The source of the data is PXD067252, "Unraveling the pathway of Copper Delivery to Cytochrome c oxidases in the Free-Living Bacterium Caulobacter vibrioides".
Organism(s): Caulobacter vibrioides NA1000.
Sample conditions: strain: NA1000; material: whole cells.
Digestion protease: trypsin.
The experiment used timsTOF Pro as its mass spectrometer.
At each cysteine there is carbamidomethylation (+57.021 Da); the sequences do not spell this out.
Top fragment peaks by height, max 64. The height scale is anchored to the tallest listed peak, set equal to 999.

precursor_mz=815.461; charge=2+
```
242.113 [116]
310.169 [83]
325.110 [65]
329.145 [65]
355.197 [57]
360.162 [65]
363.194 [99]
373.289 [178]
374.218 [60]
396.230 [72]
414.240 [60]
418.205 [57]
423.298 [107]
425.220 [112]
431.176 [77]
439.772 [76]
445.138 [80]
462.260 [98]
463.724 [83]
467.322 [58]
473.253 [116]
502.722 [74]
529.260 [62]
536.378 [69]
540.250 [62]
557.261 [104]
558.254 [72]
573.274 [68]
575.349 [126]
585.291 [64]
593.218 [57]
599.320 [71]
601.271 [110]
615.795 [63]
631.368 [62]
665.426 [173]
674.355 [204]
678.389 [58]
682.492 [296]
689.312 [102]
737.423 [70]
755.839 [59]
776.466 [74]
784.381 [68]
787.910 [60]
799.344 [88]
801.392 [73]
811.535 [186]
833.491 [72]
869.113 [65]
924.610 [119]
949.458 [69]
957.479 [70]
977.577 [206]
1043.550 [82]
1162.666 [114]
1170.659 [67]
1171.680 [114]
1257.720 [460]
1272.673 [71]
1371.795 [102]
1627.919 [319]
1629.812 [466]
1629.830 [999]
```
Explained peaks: y11 1257.720, y6 682.492, y7 811.535, y3 373.289, y8 924.610, b3-18 242.113, b6-18 557.261, b8-18 801.392, b4-18 355.197
Peptide matches:
1. SATLSDMLEPLVLLK (confidence 90%)
Modified residues: none
Backbone bonds with an ion: 5 of 14
Precursor neutral mass: 1628.907 Da
Order taken from the database: S1-L4, S5-M7, P10-V12, L13-K15